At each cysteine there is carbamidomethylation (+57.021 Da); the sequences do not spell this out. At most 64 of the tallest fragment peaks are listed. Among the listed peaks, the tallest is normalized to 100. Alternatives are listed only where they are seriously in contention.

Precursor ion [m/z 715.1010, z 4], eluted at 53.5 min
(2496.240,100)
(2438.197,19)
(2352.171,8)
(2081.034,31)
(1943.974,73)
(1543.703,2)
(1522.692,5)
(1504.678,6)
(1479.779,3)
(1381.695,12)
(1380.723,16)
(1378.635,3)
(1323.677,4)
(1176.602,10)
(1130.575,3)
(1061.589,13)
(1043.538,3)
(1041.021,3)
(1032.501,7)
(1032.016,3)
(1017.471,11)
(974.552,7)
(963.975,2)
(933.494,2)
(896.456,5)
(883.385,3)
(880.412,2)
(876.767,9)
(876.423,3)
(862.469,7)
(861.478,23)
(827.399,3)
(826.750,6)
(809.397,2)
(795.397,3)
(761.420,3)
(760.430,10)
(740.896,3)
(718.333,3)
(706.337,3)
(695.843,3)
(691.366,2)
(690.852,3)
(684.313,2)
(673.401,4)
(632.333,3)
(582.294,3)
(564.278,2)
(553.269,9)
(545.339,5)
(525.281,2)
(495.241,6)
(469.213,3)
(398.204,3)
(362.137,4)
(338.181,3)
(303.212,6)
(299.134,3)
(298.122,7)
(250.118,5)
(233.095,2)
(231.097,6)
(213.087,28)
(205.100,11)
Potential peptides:
1. (+42.01)-STMGSATVHPETHVGFDSITSQIERK 0.99
Calculated mass: 2856.3712 Da
Explained intensity: 70%
From protein: Septin-type G domain-containing protein (SMACR_07250, A0A8S8ZL70)
Taxon: Sordaria macrospora
Measured neutral mass: 2856.375 Da
Assignments: int(TM-CO) (205.100), b(2)-H2O (213.087), b(2) (231.097), int(TM) (233.095), y(2) (303.212), int(TVH) (338.181), b(3) (362.137), y(4) (545.339), int(PETHV) (564.278), y(5) (673.401), y(12)^2 (690.852), y(6) (760.430), y(7) (861.478), y(24)^3 (876.423), y(17)-NH3^2 (963.975), y(8) (974.552), y(18)-H2O^2 (1032.016), y(18)-NH3^2 (1032.501), y(18)^2 (1041.021), y(9) (1061.589), y(10) (1176.602), y(11) (1323.677), y(12) (1380.723), y(13) (1479.779), y(17) (1943.974), y(18) (2081.034), y(21) (2352.171), y(23) (2496.240)

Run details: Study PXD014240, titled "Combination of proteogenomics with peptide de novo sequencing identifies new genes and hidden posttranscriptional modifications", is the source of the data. Species sampled: Sordaria macrospora. Recorded for this sample: strain: R19027 (wild type); genotype: wild type; genome: PRJNA391581; material: mycelium; time: 7 days; medium: BMM liquid medium; method: trypsin digestion, pH 8. Digestion protease: trypsin.